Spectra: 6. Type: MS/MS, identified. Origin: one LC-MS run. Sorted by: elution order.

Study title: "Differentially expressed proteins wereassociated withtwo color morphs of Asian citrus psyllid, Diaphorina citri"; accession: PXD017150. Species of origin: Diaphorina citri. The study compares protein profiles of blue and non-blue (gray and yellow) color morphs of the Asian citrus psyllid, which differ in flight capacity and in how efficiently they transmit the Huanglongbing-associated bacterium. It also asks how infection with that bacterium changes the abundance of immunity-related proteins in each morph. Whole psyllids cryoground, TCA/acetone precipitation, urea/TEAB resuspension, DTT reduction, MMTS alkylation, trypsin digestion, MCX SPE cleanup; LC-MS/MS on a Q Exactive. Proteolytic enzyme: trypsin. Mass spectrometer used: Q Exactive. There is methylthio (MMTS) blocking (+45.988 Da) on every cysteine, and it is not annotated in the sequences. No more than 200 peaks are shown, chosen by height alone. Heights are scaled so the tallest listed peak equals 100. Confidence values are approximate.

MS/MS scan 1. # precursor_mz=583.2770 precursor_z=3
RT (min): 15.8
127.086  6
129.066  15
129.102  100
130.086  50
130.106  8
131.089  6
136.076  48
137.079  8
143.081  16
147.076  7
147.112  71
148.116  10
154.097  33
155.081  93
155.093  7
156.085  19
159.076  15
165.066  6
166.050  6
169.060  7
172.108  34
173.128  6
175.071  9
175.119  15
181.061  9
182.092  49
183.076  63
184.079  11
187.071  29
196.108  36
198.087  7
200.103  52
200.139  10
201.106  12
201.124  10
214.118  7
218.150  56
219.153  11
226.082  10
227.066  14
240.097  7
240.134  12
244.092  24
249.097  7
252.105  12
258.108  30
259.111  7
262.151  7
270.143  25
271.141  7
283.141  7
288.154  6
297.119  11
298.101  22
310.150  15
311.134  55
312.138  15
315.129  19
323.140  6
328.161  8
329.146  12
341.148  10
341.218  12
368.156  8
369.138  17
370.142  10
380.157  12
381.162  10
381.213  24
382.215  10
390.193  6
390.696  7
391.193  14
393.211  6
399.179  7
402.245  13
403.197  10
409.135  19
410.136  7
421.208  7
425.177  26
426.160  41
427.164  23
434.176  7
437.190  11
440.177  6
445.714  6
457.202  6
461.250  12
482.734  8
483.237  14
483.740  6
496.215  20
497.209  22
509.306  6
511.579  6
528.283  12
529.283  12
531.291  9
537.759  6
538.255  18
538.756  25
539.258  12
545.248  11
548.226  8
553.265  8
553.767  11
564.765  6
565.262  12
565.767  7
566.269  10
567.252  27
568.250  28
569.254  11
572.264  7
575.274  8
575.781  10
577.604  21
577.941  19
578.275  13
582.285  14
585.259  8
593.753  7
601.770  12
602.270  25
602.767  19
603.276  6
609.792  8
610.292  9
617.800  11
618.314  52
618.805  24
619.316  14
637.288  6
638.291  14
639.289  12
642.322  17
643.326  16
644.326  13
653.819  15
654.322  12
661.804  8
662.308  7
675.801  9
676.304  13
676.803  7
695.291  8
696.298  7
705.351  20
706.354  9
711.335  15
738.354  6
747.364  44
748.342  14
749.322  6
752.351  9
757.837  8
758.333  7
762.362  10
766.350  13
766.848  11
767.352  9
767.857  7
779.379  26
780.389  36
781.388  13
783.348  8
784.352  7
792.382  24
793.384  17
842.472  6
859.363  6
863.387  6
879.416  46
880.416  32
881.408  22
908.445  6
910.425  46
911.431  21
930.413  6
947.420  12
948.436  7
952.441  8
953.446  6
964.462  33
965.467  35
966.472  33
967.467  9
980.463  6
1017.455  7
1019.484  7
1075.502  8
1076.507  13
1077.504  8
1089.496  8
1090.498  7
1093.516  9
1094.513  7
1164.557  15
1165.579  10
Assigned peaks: 147.112 [y1 +K]; 218.150 [y2 +A]; 381.213 [y3 +Y]; 528.283 [y4 +F]; 642.322 [y5 +N]; 779.379 [y6 +H]; 390.193 [y6²⁺]; 964.462 [y8 +GQ]; 482.734 [y8²⁺]; 617.800 [y11²⁺ +AAQ]; 200.103 [b2 +QA]; 328.161 [b3 +Q]; 585.259 [b6 +DAA]; 129.102 [y1-H2O]; 130.086 [y1-NH3]; 200.139 [y2-H2O]; 201.124 [y2-NH3]; 762.362 [y6-NH3]; 445.714 [y7-NH3²⁺]; 1075.502 [y9-NH3]; 538.255 [y9-NH3²⁺]; 182.092 [b2-H2O]; 183.076 [b2-NH3]; 310.150 [b3-H2O]; 311.134 [b3-NH3]; 425.177 [b4-H2O]; 426.160 [b4-NH3]; 496.215 [b5-H2O]; 567.252 [b6-H2O]; 638.291 [b7-H2O]; 766.350 [b8-H2O]; 601.770 [b12-H2O²⁺]; 172.108 [a2]; 577.604 [precursor-NH3³⁺]; 143.081 [int. AA]; 159.076 [int. DA-CO]; 187.071 [int. DA]; 214.118 [int. AAA]; 244.092 [int. QD]; 258.108 [int. DAA]; 271.141 [int. AAQ]; 315.129 [int. AQD]; 329.146 [int. DAAA]; 399.179 [int. HNF]; 437.190 [int. GQHN]; 136.076 [immonium Y]; 130.106 [y1-H2O iso1]; 131.089 [y1-NH3 iso1]; 137.079 [immonium Y iso1]; 148.116 [y1 iso1]; 184.079 [b2-NH3 iso1]; 201.106 [b2 iso1]; 219.153 [y2 iso1]; 259.111 [int. DAA iso1]; 312.138 [b3-NH3 iso1]; 382.215 [y3 iso1]; 427.164 [b4-NH3 iso1]; 577.941 [precursor-NH3³⁺ iso1]; 578.275 [precursor-NH3³⁺ iso2]; 767.352 [b8-H2O iso1]; 965.467 [y8 iso1]; 966.472 [y8 iso2]; 967.467 [y8 iso3]
Putative IDs: {"QAQDAAAQGQHNFYAK": "confident, 99%"}

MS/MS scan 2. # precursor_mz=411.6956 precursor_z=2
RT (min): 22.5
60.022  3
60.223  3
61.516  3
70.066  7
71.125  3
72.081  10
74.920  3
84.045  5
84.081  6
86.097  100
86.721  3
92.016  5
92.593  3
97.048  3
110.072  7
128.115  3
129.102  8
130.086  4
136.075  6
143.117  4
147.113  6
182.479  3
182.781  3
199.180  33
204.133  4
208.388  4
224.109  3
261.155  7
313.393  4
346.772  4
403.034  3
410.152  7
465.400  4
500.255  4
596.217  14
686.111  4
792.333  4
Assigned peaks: 147.113 [y1 +K]; 204.133 [y2 +G]; 261.155 [y3 +G]; 596.217 [y6 +GEC]; 129.102 [y1-H2O]; 130.086 [y1-NH3]; 199.180 [a2]; 84.045 [immonium E-H2O]; 84.081 [immonium K-NH3]; 86.097 [immonium L/I]
Putative IDs: {"LIGECGGK": "fairly confident, 95%"}

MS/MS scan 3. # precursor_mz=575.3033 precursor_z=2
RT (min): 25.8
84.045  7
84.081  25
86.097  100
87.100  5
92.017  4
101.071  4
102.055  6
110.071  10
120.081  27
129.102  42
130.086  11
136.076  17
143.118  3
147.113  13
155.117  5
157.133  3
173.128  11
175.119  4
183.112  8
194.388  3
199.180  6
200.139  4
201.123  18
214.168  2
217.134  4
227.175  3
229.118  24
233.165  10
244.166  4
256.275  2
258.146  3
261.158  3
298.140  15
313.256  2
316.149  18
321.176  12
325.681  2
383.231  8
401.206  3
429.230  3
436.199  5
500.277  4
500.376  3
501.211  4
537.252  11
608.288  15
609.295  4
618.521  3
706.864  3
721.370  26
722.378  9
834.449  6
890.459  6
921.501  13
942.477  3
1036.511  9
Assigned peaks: 147.113 [y1 +K]; 321.176 [y3 +SS]; 436.199 [y4 +D]; 537.252 [y5 +T]; 608.288 [y6 +A]; 721.370 [y7 +I]; 834.449 [y8 +I]; 1036.511 [y10 +DS]; 229.118 [b2 +ID]; 316.149 [b3 +S]; 429.230 [b4 +I]; 129.102 [y1-H2O]; 130.086 [y1-NH3]; 298.140 [b3-H2O]; 201.123 [a2]; 199.180 [int. II-CO]; 227.175 [int. II]; 84.081 [immonium K-NH3]; 86.097 [immonium L/I]; 87.100 [immonium L/I iso1]; 609.295 [y6 iso1]; 722.378 [y7 iso1]
Putative IDs: {"IDSIIATDSSK": "confident, 99%"}

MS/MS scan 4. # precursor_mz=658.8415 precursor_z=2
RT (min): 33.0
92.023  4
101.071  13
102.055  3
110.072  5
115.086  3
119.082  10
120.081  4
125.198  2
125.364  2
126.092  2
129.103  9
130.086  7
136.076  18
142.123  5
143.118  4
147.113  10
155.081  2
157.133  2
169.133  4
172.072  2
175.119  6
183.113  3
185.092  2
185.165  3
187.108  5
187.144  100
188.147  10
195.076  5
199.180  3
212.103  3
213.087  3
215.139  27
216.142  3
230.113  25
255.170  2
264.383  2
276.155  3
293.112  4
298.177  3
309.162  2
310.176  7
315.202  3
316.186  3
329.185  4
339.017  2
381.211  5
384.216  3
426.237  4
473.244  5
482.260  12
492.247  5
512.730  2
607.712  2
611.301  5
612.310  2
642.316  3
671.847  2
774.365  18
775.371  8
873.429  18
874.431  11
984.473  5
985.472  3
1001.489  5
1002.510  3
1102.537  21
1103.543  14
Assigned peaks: 147.113 [y1 +K]; 310.176 [y2 +Y]; 381.211 [y3 +A]; 482.260 [y4 +T]; 611.301 [y5 +E]; 774.365 [y6 +Y]; 873.429 [y7 +V]; 1001.489 [y8 +Q]; 1102.537 [y9 +T]; 215.139 [b2 +TI]; 316.186 [b3 +T]; 129.103 [y1-H2O]; 130.086 [y1-NH3]; 984.473 [y8-NH3]; 492.247 [y8-H2O²⁺]; 298.177 [b3-H2O]; 426.237 [b4-H2O]; 187.144 [a2]; 212.103 [int. TQ-H2O]; 230.113 [int. TQ]; 293.112 [int. YE]; 101.071 [immonium Q]; 102.055 [immonium E]; 136.076 [immonium Y]; 188.147 [a2 iso1]; 216.142 [b2 iso1]; 775.371 [y6 iso1]; 874.431 [y7 iso1]; 985.472 [y8-NH3 iso1]; 1103.543 [y9 iso1]
Putative IDs: {"TITQVYETAYK": "confident, 99%"}

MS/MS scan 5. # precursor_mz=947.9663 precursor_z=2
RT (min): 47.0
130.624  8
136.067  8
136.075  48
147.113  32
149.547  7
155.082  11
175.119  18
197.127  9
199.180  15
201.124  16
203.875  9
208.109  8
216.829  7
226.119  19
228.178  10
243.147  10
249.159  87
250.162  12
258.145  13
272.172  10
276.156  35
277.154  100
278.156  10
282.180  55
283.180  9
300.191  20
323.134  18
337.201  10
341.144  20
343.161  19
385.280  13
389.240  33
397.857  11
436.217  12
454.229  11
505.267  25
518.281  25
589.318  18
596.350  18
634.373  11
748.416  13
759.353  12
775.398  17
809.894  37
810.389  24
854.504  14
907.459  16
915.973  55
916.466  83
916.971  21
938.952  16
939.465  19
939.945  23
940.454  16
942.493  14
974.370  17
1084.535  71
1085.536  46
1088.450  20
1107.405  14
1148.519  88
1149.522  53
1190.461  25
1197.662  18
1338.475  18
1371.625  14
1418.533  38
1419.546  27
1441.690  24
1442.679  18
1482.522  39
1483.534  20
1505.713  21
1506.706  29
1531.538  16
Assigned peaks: 147.113 [y1 +K]; 276.156 [y2 +E]; 389.240 [y3 +L]; 518.281 [y4 +E]; 589.318 [y5 +A]; 775.398 [y6 +W]; 1148.519 [y9 +PEM(+15.99)]; 1505.713 [y12 +DNK]; 809.894 [y13²⁺ +I]; 277.154 [b2 +YL]; 505.267 [b4 +ID]; 1506.706 [b12]; 258.145 [y2-H2O]; 1084.535 [y9-CH4SO]; 1441.690 [y12-CH4SO]; 249.159 [a2]; 915.973 [precursor-CH4SO²⁺]; 938.952 [precursor-H2O²⁺]; 243.147 [int. NK]; 343.161 [int. IDN]; 136.075 [immonium Y]; 250.162 [a2 iso1]; 278.156 [b2 iso1]; 810.389 [y13²⁺ iso1]; 1085.536 [y9-CH4SO iso1]; 1149.522 [y9 iso1]
Putative IDs: {"YLIDNKPEM(+15.99)WAELEK": "confident, 99%"}

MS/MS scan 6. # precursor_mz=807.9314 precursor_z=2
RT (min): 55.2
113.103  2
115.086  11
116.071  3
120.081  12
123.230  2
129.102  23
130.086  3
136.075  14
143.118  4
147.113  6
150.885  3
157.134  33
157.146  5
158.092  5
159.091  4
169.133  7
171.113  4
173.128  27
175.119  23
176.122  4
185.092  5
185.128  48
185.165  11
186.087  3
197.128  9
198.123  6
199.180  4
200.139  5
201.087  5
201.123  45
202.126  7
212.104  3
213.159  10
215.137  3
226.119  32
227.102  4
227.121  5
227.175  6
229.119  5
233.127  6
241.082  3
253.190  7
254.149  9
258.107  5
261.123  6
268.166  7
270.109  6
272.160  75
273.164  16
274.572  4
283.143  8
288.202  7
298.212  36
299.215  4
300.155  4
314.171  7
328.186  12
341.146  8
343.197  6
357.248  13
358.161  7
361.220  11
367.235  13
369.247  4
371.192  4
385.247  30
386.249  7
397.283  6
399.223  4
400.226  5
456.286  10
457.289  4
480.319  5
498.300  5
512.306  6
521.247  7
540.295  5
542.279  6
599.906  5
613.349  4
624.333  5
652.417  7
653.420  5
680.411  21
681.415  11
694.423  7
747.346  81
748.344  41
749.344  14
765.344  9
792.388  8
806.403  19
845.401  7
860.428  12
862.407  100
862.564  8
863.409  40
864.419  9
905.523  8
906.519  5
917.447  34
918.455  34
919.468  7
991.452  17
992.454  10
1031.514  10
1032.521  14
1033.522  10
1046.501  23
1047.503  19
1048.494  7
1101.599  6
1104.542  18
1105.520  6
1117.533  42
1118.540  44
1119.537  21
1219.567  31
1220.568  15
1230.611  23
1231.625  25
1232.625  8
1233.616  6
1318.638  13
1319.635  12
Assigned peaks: 175.119 [y1 +R]; 521.247 [y4 +NMT]; 747.346 [y6 +PE]; 860.428 [y7 +I]; 917.447 [y8 +G]; 1046.501 [y9 +E]; 1117.533 [y10 +A]; 1230.611 [y11 +I]; 201.123 [b2 +SI]; 272.160 [b3 +A]; 385.247 [b4 +I]; 158.092 [y1-NH3]; 254.149 [b3-H2O]; 367.235 [b4-H2O]; 480.319 [b5-H2O]; 173.128 [a2]; 357.248 [a4]; 258.107 [int. AEG]; 268.166 [int. GIP]; 300.155 [int. EGI]; 314.171 [int. IAE]; 341.146 [int. PEN]; 369.247 [int. AIIA]; 371.192 [int. IAEG]; 176.122 [y1 iso1]; 202.126 [b2 iso1]; 273.164 [b3 iso1]; 386.249 [b4 iso1]; 748.344 [y6 iso1]; 749.344 [y6 iso2]; 918.455 [y8 iso1]; 1047.503 [y9 iso1]; 1118.540 [y10 iso1]; 1119.537 [y10 iso2]
Putative IDs: {"SIAIIAEGIPENMTR": "confident, 99%"}
Another precursor seems to contribute: AILVDLEPGTMDSVR (2+, m/z 808.42): 185.128 [b2]; 298.212 [b3]; 361.220 [y3]; 397.283 [b4]; 512.306 [b5]; 862.407 [y8]; 991.452 [y9]; 1219.567 [y11]; 1318.638 [y12]